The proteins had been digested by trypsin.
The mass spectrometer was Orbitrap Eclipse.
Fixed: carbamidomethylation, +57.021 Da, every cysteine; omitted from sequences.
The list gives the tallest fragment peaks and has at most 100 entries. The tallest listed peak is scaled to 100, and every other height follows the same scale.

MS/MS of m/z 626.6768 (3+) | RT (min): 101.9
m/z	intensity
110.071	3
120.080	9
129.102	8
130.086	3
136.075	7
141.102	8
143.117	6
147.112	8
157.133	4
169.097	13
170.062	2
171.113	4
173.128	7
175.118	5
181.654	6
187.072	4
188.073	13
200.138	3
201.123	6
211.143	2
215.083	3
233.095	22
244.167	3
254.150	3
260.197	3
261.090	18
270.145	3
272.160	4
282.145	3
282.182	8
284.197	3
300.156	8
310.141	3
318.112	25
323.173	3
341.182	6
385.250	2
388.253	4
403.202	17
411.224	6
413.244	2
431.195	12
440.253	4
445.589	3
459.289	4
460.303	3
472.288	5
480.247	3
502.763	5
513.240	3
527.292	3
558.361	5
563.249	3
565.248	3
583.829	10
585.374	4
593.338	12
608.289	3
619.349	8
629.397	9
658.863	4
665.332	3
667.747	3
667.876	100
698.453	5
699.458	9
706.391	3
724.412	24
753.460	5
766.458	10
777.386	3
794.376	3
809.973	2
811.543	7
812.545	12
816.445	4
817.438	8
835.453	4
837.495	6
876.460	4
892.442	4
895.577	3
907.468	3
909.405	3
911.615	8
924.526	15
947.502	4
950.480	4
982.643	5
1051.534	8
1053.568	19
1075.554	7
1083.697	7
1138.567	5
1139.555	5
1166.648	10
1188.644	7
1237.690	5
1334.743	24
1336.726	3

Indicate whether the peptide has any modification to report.
No modifications to list.

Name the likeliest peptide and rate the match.
MEGIIPAIESAHAVAGALK
Posterior probability: 0.99
Also possible: none found

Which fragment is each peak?
110.071: H immonium
129.102: y1-H2O
130.086: y1-NH3
141.102: int PA-CO
143.117: int GI-CO
147.112: y1
169.097: int PA
171.113: int GI
187.072: int EG
211.143: int IP
233.095: a2
260.197: y2
261.090: b2
282.145: int EGI-H2O
282.182: int IPA
284.197: int GII
300.156: int EGI
318.112: b3
388.253: y4
403.202: a4
411.224: int PAIE
431.195: b4
459.289: y5
527.292: y11^2
558.361: y6
583.829: y12^2
619.349: y13^2
629.397: y7
658.863: y14-H2O^2
667.876: y14^2
724.412: y15^2
766.458: y8
837.495: y9
924.526: y10
1053.568: y11
1166.648: y12
1237.690: y13
1334.743: y14